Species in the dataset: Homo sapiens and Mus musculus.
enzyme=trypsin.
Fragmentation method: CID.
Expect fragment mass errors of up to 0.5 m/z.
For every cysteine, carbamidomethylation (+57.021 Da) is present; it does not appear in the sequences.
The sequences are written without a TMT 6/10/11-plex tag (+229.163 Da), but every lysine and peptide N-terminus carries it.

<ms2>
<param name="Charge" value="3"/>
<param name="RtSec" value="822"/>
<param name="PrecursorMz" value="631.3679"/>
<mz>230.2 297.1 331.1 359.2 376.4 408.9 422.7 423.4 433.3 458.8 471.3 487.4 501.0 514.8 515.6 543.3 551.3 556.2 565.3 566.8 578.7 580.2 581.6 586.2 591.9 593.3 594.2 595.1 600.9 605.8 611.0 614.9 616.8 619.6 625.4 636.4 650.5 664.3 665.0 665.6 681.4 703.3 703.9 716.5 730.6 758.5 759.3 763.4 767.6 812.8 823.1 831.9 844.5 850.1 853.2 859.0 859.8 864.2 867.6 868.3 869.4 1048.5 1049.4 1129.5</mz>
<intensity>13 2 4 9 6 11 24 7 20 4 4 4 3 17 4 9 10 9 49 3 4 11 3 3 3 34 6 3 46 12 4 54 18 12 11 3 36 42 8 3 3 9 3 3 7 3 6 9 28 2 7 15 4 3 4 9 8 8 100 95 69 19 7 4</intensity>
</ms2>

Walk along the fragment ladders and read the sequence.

For the precursor at m/z 631.3679 in charge state 3+, the neutral mass is 1891.082 Da.

y series | from C-terminus | start H2O + H+ (19.018):
y1 376.4: +357.4 = K(+229.16)
y2 433.3: +56.9 = G
y3 593.3: +160.0 = C(+57.02)
y4 664.3: +71.0 = A
y5 763.4: +99.1 = V
y? 1048.5: +285.1 = perhaps E + R, or V + W (order unknown)
Last y -> MH+ (whole peptide): 843.6 = a gap of unknown composition

Reading the b ions from the N-terminus, with a proton (1.007) as the start:
b1 359.2: +358.2 = E with the terminal +229.16
b2 487.4: +128.2 = Q
b3 844.5: +357.1 = K(+229.16)
b? 1129.5: +285.0 = perhaps E + R, or V + W (order unknown)

The steps fix EQK{285.0}VACGK, where a mass stands for residues that they leave open.

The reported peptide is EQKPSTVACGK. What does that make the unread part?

285.0: PST, 285.132 by calculation
Total: 1891.081 Da calculated, 1891.082 Da from the precursor.

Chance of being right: 99%
Assignments: 614.9: b7 2+, 565.3: b6 2+, 664.3: y4, 650.5: b8 2+, 593.3: y3, 767.6: y10 2+, 422.7: b3 2+, 433.3: y2, 1048.5: y8, 514.8: b5 2+, 605.8: b7-H2O 2+, 625.4: p-H2O 3+, 763.4: y5, 703.3: y9 2+, 359.2: b1, 730.6: b9 2+, 1049.4: y8 iso1, 594.2: y3 iso1, 376.4: y1, 1129.5: b6, 471.3: b4 2+, 844.5: b3, 487.4: b2, 331.1: a1, 297.1: y3 2+